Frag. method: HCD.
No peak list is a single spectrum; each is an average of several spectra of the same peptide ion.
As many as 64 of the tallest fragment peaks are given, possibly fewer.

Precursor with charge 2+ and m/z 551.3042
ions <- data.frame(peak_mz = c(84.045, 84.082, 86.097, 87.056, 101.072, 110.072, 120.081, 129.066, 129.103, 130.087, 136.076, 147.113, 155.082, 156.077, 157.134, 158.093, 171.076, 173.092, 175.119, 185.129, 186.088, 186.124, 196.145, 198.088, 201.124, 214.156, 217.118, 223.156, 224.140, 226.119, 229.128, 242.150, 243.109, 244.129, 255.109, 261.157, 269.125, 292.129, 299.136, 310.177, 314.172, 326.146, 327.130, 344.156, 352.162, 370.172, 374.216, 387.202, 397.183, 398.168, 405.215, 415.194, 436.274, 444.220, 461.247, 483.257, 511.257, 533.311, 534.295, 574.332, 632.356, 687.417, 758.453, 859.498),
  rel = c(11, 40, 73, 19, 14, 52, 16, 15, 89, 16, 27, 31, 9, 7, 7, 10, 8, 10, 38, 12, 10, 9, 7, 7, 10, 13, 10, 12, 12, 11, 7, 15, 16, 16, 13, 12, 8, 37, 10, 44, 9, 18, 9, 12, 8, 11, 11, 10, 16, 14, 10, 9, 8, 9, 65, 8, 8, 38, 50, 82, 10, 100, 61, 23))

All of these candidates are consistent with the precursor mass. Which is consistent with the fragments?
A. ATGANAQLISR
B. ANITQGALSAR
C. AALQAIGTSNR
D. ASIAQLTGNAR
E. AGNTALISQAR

E, i.e. AGNTALISQAR.

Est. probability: 99%
Fragment assignments:
175.119: y1 +R
374.216: y3 +QA
461.247: y4 +S
574.332: y5 +I
687.417: y6 +L
758.453: y7 +A
859.498: y8 +T
129.066: b2 +AG
243.109: b3 +N
344.156: b4 +T
415.194: b5 +A
158.093: y1-NH3
229.128: y2-NH3
444.220: y4-NH3
326.146: b4-H2O
327.130: b4-NH3
397.183: b5-H2O
398.168: b5-NH3
511.257: b6-NH3
101.072: a2
387.202: a5
155.082: int TA-H2O
157.134: int AL-CO
173.092: int TA
185.129: int AL
201.124: int IS
84.045: Imm-Q-NH3
86.097: Imm-L/I
87.056: Imm-N